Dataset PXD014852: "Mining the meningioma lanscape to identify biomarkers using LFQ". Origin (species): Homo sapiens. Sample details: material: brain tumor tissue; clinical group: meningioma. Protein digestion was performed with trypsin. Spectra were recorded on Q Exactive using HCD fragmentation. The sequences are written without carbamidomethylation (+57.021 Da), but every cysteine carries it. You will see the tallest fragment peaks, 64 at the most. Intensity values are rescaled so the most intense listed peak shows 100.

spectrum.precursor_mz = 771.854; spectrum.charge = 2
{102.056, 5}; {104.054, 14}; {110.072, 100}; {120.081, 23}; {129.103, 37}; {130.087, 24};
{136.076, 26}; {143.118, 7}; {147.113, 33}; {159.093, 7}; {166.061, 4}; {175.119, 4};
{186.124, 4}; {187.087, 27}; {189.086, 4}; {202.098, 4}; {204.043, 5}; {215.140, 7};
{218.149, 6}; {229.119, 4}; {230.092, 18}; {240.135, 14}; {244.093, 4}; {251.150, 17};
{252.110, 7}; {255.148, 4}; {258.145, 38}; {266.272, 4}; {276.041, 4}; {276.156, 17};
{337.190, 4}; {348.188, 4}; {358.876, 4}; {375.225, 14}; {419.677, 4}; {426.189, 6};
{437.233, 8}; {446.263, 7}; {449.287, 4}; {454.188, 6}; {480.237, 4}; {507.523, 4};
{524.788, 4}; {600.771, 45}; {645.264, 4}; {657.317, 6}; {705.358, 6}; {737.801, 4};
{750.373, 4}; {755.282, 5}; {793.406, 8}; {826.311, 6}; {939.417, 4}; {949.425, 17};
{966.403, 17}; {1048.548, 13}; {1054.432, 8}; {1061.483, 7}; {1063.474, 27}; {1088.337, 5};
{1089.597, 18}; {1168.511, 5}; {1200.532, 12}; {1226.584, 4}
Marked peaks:
147.11,y1
276.16,y2
375.23,y3
446.26,y4
705.36,y6
949.43,y8
1063.47,y9
1200.53,y10
600.77,y10 2+
657.32,y11 2+
230.09,b1
480.24,b3
419.68,b6 2+
966.40,b7
129.10,y1-H2O
130.09,y1-NH3
258.15,y2-H2O
202.10,a1
229.12,internal VE
244.09,internal NE
251.15,internal LH
252.11,internal HN
102.06,immonium E
104.05,immonium M
110.07,immonium H
159.09,immonium W
Ranking:
- (+43.01)-WLHNEDQMAVEK - 0.90
PTMs: carbamylation on the N-terminus
Matched intensity: 64%
Bonds covered: 10 of 11
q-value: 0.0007
Protein match: Transaldolase (TALDO1, P37837)
Protein's organism: Homo sapiens
Precursor neutral mass: 1541.693 Da